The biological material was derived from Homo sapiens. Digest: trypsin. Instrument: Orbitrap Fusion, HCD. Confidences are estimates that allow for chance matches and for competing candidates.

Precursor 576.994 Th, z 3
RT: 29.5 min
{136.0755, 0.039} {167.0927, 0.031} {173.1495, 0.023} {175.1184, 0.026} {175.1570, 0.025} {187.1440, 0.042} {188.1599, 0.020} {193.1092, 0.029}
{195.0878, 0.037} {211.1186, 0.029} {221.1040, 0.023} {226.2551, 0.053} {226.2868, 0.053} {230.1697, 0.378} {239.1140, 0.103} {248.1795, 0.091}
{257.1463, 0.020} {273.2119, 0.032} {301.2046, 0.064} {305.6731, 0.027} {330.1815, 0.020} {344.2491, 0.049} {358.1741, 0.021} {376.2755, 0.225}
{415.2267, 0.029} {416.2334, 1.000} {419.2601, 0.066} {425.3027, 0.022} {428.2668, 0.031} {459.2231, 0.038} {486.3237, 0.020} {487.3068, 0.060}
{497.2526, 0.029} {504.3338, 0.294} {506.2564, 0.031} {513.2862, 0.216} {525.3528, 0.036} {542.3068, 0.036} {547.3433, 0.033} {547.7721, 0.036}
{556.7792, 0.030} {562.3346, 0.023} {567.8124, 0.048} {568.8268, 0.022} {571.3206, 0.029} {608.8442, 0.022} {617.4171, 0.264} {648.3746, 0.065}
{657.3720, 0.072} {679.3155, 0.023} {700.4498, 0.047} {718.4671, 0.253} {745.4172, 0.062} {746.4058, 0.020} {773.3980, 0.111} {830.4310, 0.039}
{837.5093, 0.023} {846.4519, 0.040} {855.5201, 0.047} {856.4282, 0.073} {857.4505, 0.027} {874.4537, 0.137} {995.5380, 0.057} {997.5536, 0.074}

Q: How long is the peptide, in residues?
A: The peptide is 11 residues long.

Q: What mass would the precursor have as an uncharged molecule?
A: 1727.960 Da, the result of (m/z minus 1.00728) times 3.

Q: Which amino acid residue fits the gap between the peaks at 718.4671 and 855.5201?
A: It works out to 137.0530, which fits histidine (H) (residue mass 137.0589).

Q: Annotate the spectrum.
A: 136.0755 [immonium Y] | 211.1186 [internal TH-CO] | 221.1040 [internal TH-H2O] | 230.1697 [whole tag] | 239.1140 [internal TH] | 273.2119 [a1] | 301.2046 [b1] | 358.1741 [internal PPY] | 376.2755 [y1] | 416.2334 [b2] | 419.2601 [y5-H2O^2] | 428.2668 [y5^2] | 459.2231 [internal PPYT] | 486.3237 [y2-H2O] | 487.3068 [y2-NH3] | 497.2526 [b7-H2O^2] | 504.3338 [y2] | 506.2564 [b7^2] | 513.2862 [b3] | 547.7721 [b8-H2O^2] | 556.7792 [b8^2] | 571.3206 [parent-NH3^3] | 608.8442 [y8^2] | 617.4171 [y3] | 648.3746 [y9-H2O^2] | 657.3720 [y9^2] | 700.4498 [y4-H2O] | 718.4671 [y4] | 773.3980 [b5] | 837.5093 [y5-H2O] | 846.4519 [a6] | 855.5201 [y5] | 856.4282 [b6-H2O] | 874.4537 [b6]

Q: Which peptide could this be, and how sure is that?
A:
#1 (+229.16)-ADPPYTHTIQK(+229.16) (99%)

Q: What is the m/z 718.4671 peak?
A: m/z 718.4671 = y4; the last 4 residues (TIQK), charge 1+.

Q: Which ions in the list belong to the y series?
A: y1, y2, y3, y4, y5, y8 and y9.